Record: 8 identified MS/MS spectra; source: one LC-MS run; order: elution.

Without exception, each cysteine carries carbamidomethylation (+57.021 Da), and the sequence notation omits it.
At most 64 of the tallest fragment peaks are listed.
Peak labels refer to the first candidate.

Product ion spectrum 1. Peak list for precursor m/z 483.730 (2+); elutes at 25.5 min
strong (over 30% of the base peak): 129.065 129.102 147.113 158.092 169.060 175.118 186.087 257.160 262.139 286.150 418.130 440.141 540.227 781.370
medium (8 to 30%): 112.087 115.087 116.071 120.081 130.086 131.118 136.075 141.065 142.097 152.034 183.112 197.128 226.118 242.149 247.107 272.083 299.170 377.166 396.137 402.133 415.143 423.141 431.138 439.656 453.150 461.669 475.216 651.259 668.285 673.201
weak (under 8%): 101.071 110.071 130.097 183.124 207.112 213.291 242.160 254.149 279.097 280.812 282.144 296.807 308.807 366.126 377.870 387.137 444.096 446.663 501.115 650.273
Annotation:
186.087,b2
781.370,y6
262.139,y2
169.060,b2-NH3
158.092,a2
129.102,y1-H2O
147.113,y1
540.227,y4
136.075,immonium Y
130.086,y1-NH3
377.166,y3
668.285,y5
651.259,y5-NH3
299.170,b3
475.216,precursor-NH3 2+
101.071,immonium Q
650.273,y5-H2O
282.144,b3-NH3
Sequence: GQLQYDDK [very strong, 99%]
Theoretical neutral mass: 965.4454 Da
Explained intensity: 40%
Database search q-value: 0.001
Observed mass: 965.445 Da

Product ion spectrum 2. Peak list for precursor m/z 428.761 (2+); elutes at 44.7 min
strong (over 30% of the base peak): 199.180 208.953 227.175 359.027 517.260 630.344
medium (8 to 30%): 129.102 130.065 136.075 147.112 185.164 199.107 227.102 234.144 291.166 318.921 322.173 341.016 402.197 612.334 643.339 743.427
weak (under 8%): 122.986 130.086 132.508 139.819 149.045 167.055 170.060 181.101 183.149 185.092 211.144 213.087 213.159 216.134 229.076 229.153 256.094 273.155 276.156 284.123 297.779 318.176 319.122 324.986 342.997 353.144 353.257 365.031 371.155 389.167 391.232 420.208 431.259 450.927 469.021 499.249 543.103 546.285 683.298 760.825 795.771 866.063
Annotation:
199.180,a2
630.344,y6
517.260,y5
227.175,b2
291.166,y3
743.427,y7
147.112,y1
129.102,y1-H2O
227.102,internal PE
199.107,internal PE-CO
234.144,y2
612.334,y6-H2O
402.197,y4-H2O
130.086,y1-NH3
420.208,y4
284.123,internal PEG
183.149,internal LP-CO
371.155,internal PEGS
499.249,y5-H2O
273.155,y3-H2O
211.144,internal LP
216.134,y2-H2O
Sequence: IILPEGSK [very strong, 99%]
Theoretical neutral mass: 855.5066 Da
Explained intensity: 62%
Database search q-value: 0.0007
Observed mass: 855.507 Da
Probable second peptide in the scan: VIPDLNGK (2+), giving b2 213.159, y3 318.176, y4 431.259, y5 546.285, y6 643.339

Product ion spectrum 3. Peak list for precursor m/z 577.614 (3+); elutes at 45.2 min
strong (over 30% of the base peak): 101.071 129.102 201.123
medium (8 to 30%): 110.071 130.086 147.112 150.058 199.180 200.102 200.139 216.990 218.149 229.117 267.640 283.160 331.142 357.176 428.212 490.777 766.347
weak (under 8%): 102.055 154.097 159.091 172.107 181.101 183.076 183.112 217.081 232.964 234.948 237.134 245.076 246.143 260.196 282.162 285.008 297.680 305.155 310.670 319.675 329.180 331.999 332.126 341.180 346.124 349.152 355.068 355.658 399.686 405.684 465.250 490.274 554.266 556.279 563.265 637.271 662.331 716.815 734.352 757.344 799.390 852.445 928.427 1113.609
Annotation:
129.102,y1-H2O
201.123,y2-NH3
766.347,y13 2+
200.139,b2
110.071,immonium H
147.112,y1
218.149,y2
130.086,y1-NH3
556.279,precursor-CH4SO 3+
799.390,y7
563.265,y5
183.112,b2-NH3
329.180,y3-H2O
716.815,y12 2+
757.344,b13 2+
102.055,immonium E
662.331,y6
734.352,y13-CH4SO 2+
928.427,y8
346.124,internal TDE
Sequence: AKVDEM(+15.99)LEHVTDEAK [very strong, 99%]
Theoretical neutral mass: 1729.8193 Da
Explained intensity: 49%
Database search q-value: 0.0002
Observed mass: 1729.820 Da

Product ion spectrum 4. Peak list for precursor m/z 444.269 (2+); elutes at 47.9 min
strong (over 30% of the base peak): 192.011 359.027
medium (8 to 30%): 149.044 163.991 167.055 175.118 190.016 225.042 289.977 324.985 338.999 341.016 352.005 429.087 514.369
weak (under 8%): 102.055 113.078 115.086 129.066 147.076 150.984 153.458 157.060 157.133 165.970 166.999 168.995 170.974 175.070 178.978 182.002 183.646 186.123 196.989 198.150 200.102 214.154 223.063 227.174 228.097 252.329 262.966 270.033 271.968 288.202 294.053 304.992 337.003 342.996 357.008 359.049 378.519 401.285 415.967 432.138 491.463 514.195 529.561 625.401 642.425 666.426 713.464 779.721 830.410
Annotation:
175.118,y1
514.369,y4
401.285,y3
642.425,y5
147.076,a2
713.464,y6
228.097,b3-H2O
157.060,b2-H2O
288.202,y2
175.070,b2
625.401,y5-NH3
Sequence: SSAQILLR [strong, 90%]
Theoretical neutral mass: 886.5236 Da
Explained intensity: 14%
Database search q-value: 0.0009
Observed mass: 886.523 Da

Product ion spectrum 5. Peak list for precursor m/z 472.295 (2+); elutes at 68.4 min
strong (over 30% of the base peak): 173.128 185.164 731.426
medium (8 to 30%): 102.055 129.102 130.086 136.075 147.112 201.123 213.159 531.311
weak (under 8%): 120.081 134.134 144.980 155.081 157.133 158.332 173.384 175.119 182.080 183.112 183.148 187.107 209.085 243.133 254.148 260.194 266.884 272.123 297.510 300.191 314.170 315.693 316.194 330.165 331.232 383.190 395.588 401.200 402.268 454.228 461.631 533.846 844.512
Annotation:
185.164,a2
731.426,y7
173.128,internal IS-CO
201.123,internal IS
213.159,b2
147.112,y1
130.086,y1-NH3
129.102,y1-H2O
102.055,immonium E
531.311,y5
260.194,y2
402.268,y4
401.200,internal SLEA
330.165,internal SLE
844.512,y8
314.170,internal LEA
183.112,internal IS-H2O
300.191,b3
243.133,internal LE
331.232,y3
272.123,internal EAA
Sequence: VISLEAALK [very strong, 99%]
Theoretical neutral mass: 942.5750 Da
Explained intensity: 83%
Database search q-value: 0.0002
Observed mass: 942.575 Da

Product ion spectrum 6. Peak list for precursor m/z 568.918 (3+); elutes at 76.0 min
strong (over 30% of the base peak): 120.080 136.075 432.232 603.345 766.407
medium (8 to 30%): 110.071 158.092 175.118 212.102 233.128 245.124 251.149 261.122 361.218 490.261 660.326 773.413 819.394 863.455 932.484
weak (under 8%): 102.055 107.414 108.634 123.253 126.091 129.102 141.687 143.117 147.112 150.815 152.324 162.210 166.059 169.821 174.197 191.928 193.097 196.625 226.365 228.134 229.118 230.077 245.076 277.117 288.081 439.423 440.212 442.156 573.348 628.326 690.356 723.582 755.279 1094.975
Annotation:
136.075,immonium Y
120.080,immonium F
603.345,y5
766.407,y6
432.232,y7 2+
863.455,y7
233.128,internal YP-CO
175.118,y1
490.261,y4
361.218,y3
261.122,internal YP
245.124,y2-NH3
158.092,y1-NH3
102.055,immonium E
245.076,internal ED
277.117,b2
288.081,internal DDG
229.118,internal EV
Sequence: FEDDDGYPYLEVSR [very strong, 99%]
Theoretical neutral mass: 1703.7315 Da
Explained intensity: 62%
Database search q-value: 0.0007
Observed mass: 1703.732 Da

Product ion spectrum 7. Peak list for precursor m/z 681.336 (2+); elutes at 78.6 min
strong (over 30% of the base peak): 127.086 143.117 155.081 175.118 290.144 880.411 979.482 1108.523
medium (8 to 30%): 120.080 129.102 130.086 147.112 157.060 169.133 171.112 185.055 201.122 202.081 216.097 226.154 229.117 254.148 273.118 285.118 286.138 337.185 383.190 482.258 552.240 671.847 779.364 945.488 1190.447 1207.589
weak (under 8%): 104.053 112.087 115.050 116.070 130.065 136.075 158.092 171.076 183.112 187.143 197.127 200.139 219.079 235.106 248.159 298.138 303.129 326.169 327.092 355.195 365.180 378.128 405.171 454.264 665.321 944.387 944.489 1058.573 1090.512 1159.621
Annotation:
155.081,b2
127.086,a2
880.411,y7
290.144,y2
175.118,y1
1108.523,y9
979.482,y8
254.148,b3
169.133,internal PV-CO
226.154,a3
552.240,y4
120.080,immonium F
779.364,y6
383.190,b4
216.097,internal TN
1207.589,y10
482.258,b5
229.117,internal VE
201.122,internal VT
273.118,y2-NH3
665.321,y5
197.127,internal PV
326.169,internal PVE
158.092,y1-NH3
355.195,a4
365.180,b4-H2O
405.171,y3
183.112,internal VT-H2O
454.264,a5
378.128,internal FDD
1090.512,y9-H2O
112.087,immonium R-NH3
Sequence: GPVEVTNIFDDR [very strong, 99%]
Theoretical neutral mass: 1360.6623 Da
Explained intensity: 73%
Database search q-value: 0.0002
Observed mass: 1360.657 Da

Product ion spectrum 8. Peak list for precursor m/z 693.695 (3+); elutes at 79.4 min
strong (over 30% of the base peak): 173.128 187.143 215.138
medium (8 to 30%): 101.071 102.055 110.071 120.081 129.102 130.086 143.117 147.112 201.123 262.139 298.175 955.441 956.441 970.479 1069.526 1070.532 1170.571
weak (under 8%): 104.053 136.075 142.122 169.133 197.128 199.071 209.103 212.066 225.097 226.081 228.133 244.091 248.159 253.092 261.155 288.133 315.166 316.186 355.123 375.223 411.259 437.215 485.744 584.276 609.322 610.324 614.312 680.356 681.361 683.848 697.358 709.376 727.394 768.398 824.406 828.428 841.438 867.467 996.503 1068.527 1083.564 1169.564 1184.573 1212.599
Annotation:
129.102,y1-H2O
110.071,immonium H
147.112,y1
101.071,immonium Q
102.055,immonium E
130.086,y1-NH3
970.479,b8
768.398,y7
824.406,b7-NH3
867.467,y8
261.155,y2
485.744,b8 2+
614.312,b5
697.358,y6
584.276,y5
1083.564,b9
727.394,b6
315.166,y3-NH3
996.503,y9
1212.599,b10
841.438,b7
Sequence: KLEQDINELEVALDHANK [very strong, 99%]
Theoretical neutral mass: 2078.0644 Da
Explained intensity: 27%
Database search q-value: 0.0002
Observed mass: 2078.063 Da

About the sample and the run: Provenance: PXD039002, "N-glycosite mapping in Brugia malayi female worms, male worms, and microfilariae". Source organism: Brugia malayi. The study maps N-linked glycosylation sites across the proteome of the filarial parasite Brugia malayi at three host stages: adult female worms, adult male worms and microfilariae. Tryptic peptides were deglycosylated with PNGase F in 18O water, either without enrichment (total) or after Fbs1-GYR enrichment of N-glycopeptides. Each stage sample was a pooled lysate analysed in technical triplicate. Recorded for this sample: material: whole worms; time: adult female; treatment: PNGase F deglycosylation in 18O water; extract: total tryptic peptides (no enrichment). The peptides come from proteins digested with trypsin. Instrument and fragmentation method: Q Exactive, HCD.